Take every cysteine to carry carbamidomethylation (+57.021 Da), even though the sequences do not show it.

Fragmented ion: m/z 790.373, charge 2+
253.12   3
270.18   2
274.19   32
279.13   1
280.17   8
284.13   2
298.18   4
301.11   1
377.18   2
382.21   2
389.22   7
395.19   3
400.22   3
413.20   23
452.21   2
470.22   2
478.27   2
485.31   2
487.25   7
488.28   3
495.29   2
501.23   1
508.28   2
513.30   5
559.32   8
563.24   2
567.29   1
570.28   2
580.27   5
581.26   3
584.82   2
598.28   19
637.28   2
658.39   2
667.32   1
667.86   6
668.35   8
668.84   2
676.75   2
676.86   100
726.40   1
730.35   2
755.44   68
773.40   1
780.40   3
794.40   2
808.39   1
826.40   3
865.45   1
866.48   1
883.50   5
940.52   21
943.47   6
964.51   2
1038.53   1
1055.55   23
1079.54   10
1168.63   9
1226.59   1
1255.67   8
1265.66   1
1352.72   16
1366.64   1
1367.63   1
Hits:
1. NVSGATHLYPDATSF | moderate
Ion assignments: y2 at 253.12, b3-NH3 at 284.13, y6 at 637.28, b7 at 667.32, b8 at 780.40, b9 at 943.47, b12 at 1226.59, y13 at 1366.64, y13 isotope at 1367.63

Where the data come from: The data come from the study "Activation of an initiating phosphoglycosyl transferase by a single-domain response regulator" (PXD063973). Species sampled: Myxococcus xanthus DK 1622. The digestion used trypsin. Spectra from Orbitrap Exploris 480, fragmentation method HCD.